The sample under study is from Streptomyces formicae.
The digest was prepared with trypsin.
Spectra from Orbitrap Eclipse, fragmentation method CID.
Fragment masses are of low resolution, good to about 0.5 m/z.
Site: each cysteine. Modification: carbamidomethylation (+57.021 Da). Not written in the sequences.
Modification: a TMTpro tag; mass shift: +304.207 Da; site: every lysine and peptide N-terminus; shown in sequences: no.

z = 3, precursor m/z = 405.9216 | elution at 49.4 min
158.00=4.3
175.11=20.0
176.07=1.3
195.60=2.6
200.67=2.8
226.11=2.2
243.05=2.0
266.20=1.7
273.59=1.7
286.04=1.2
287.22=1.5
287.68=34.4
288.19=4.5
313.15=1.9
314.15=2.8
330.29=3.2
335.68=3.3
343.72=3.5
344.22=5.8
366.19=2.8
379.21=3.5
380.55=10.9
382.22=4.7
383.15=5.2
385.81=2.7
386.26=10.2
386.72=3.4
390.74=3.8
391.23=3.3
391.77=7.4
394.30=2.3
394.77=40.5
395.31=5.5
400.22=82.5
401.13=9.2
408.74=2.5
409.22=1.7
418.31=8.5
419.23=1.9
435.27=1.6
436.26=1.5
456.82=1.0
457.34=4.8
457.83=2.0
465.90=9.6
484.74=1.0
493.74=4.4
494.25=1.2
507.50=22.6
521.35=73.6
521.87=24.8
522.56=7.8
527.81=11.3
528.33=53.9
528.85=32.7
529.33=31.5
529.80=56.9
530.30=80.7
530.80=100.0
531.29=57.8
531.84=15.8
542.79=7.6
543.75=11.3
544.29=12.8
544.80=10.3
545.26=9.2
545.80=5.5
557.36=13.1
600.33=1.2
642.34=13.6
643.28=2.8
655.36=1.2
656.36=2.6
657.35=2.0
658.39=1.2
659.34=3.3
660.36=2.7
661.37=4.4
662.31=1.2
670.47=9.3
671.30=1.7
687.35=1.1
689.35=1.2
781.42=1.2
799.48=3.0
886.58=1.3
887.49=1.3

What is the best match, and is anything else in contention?
IRLEPQR
Match confidence: 99%
Alternative assignments: none close

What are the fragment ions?
400.22 y3 | 521.35 b6++ | 287.68 b2++ | 175.11 y1 | 642.34 y5 | 557.36 b2-NH3 | 670.47 b3-NH3 | 401.13 y3 isotope | 418.31 b1 | 344.22 b3++ | 383.15 y3-NH3 | 457.34 b5++ | 382.22 y3-H2O | 799.48 b4-NH3 | 200.67 y3++ | 643.28 y5 isotope | 408.74 b4++ | 419.23 b1 isotope | 671.30 b3-NH3 isotope

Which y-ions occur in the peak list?
y1, y3 and y5.

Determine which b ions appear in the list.
b1, b2, b3, b4, b5 and b6.